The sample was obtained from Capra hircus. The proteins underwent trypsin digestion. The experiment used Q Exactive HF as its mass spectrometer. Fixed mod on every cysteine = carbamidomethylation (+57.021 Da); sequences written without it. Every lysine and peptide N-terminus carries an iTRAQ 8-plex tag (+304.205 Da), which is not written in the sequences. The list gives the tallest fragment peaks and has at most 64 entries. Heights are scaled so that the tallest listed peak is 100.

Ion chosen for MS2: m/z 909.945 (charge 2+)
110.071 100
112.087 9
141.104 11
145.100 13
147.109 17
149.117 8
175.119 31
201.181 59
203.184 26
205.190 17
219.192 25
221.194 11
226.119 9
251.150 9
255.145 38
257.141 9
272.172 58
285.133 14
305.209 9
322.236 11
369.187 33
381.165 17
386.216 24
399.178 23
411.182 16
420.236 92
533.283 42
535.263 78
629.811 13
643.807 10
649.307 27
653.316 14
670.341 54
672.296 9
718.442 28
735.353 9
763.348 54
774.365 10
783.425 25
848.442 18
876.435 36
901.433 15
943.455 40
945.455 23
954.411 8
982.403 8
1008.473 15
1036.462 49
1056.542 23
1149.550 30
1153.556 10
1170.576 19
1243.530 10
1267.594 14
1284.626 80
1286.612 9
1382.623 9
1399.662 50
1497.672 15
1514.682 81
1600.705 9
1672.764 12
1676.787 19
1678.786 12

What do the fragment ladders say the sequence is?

Precursor at m/z 909.945 and 2+, hence neutral mass 1817.875 Da.

From a start of water plus a proton (19.018), the y ions read from the C-terminal end:
y1 175.119: +156.101 = R
y2 272.172: +97.053 = P
y3 386.216: +114.044 = N
y4 533.283: +147.067 = F
y5 670.341: +137.058 = H
y6 783.425: +113.084 = L/I
y7 943.455: +160.030 = C(+57.02)
y8 1056.542: +113.087 = L/I
y9 1170.576: +114.034 = N
y10 1284.626: +114.050 = N
y11 1399.662: +115.036 = D
The whole peptide (MH+) lies 419.22 above the last y ion, matching D with the terminal +304.21

The b series goes from the N-terminus, and its starting value is a proton (1.007):
b1 420.236: +419.229 = D with the terminal +304.21
b2 535.263: +115.027 = D
b3 649.307: +114.044 = N
b4 763.348: +114.041 = N
b5 876.435: +113.087 = L/I
b6 1036.462: +160.027 = C(+57.02)
b7 1149.550: +113.088 = L/I
b8 1286.612: +137.062 = H

The peptide assignment is DDNNLCLHFNPR, for which the calculated mass is 1817.879 Da. Telling L from I takes more than these masses.

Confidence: 99%
Ion assignments: 175.119 y1; 272.172 y2; 386.216 y3; 533.283 y4; 670.341 y5; 783.425 y6; 943.455 y7; 1056.542 y8; 1170.576 y9; 1284.626 y10; 1399.662 y11; 420.236 b1; 535.263 b2; 649.307 b3; 763.348 b4; 876.435 b5; 1036.462 b6; 1149.550 b7; 1286.612 b8; 643.807 b8++; 774.365 b10++; 255.145 y2-NH3; 369.187 y3-NH3; 653.316 y5-NH3; 1153.556 y9-NH3; 1267.594 y10-NH3; 1382.623 y11-NH3; 735.353 a4; 848.442 a5; 1008.473 a6; 901.433 prec-NH3++; 251.150 internal LH; 257.141 internal HF-CO; 285.133 internal HF; 399.178 internal HFN; 411.182 internal CLH; 110.071 imm H; 112.087 imm R-NH3